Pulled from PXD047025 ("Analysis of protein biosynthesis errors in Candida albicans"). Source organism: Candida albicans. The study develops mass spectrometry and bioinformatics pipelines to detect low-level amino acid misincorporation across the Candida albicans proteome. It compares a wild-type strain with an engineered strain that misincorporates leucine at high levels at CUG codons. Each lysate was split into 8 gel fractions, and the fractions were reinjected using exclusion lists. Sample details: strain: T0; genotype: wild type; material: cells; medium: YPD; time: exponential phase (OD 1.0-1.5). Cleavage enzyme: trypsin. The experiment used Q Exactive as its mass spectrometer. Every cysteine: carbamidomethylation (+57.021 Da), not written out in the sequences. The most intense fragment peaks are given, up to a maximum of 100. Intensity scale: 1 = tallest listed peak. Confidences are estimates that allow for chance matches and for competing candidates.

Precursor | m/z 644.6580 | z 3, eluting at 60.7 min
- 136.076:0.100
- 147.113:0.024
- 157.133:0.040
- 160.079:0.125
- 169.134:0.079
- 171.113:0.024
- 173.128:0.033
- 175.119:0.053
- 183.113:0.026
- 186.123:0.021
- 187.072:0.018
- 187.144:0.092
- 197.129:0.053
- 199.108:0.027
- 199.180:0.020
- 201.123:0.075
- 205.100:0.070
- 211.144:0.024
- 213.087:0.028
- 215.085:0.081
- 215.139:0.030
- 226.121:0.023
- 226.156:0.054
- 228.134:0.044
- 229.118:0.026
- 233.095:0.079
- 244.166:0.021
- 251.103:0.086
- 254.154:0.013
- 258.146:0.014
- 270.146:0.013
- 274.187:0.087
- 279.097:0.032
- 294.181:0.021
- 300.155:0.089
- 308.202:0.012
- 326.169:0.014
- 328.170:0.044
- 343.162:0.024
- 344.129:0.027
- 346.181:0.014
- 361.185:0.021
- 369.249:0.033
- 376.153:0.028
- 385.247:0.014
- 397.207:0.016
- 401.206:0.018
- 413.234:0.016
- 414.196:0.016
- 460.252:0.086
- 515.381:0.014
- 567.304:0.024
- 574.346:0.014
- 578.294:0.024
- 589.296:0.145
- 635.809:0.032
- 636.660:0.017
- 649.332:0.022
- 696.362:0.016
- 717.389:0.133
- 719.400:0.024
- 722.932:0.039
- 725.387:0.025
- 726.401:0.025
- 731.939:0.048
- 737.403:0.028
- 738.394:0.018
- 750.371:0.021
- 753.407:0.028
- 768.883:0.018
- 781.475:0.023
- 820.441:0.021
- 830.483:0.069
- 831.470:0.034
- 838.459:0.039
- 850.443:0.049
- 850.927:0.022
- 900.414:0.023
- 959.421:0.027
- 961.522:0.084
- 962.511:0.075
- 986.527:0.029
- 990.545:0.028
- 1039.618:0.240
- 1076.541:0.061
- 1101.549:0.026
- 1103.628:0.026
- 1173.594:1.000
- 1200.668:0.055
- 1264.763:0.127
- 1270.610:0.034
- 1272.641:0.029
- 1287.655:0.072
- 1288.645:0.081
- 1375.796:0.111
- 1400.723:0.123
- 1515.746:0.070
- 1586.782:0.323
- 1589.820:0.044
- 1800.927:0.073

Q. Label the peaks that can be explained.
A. [(175.12, "y1"), (187.07, "internal-AD"), (187.14, "internal-TI-CO"), (197.13, "internal-TI-H2O"), (201.12, "internal-DI-CO"), (205.10, "a2"), (213.09, "internal-PD"), (215.09, "b2-H2O"), (215.14, "internal-TI"), (228.13, "internal-IN"), (229.12, "internal-DI"), (233.10, "b2"), (258.15, "internal-KE"), (274.19, "y2"), (300.16, "internal-IAD"), (328.17, "b3-H2O"), (343.16, "internal-DIN"), (344.13, "internal-PDM"), (346.18, "b3"), (401.21, "internal-TIAD"), (414.20, "internal-ADIN"), (460.25, "y4"), (578.29, "y10-H2O++"), (589.30, "y5"), (635.81, "y11-NH3++"), (717.39, "y6"), (830.48, "y7"), (850.44, "y15++"), (961.52, "y8"), (1076.54, "y9"), (1173.59, "y10"), (1270.61, "y11-NH3"), (1287.66, "y11"), (1400.72, "y12"), (1515.75, "y13"), (1586.78, "y14"), (1800.93, "y16")]

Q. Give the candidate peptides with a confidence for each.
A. {"MTIADINPDMLKEGEVR": "99%"}

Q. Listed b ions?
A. b2 and b3.

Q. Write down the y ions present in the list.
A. y1, y2, y4, y5, y6, y7, y8, y9, y10, y11, y12, y13, y14, y15 and y16.